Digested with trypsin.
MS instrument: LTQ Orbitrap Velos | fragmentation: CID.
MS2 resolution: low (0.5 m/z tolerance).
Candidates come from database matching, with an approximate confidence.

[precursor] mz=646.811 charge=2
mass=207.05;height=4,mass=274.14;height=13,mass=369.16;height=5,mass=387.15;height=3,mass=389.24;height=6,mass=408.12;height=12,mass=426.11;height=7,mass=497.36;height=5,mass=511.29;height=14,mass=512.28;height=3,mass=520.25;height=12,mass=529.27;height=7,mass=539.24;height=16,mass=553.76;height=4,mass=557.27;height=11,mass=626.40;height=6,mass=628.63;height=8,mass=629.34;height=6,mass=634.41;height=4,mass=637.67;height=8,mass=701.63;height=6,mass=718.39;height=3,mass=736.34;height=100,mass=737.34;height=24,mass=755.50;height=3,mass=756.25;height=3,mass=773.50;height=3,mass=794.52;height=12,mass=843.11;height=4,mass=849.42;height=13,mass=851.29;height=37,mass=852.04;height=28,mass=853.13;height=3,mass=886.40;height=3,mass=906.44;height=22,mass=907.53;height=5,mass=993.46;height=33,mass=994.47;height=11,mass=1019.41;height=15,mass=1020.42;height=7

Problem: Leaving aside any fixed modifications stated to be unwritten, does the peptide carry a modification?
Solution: Modifications to report: none.

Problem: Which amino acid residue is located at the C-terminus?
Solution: Arginine, i.e. R.

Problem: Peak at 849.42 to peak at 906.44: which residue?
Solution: The spacing of 57.02 matches glycine (G), whose residue mass is 57.02.

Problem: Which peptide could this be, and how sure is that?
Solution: EGISGISEMDVR
Reliability: 0.99

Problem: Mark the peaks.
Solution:
274.14  y2
389.24  y3
520.25  y4
736.34  y6
849.42  y7
906.44  y8
993.46  y9
497.36  y9++
553.76  y10++
387.15  b4
557.27  b6
773.50  b8
1019.41  b10
718.39  y6-H2O
369.16  b4-H2O
426.11  b5-H2O
539.24  b6-H2O
626.40  b7-H2O
755.50  b8-H2O
886.40  b9-H2O
529.27  a6
737.34  y6 isotope
907.53  y8 isotope
994.47  y9 isotope
1020.42  b10 isotope

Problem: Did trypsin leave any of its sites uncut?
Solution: There are none.

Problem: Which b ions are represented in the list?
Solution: b4, b6, b8 and b10.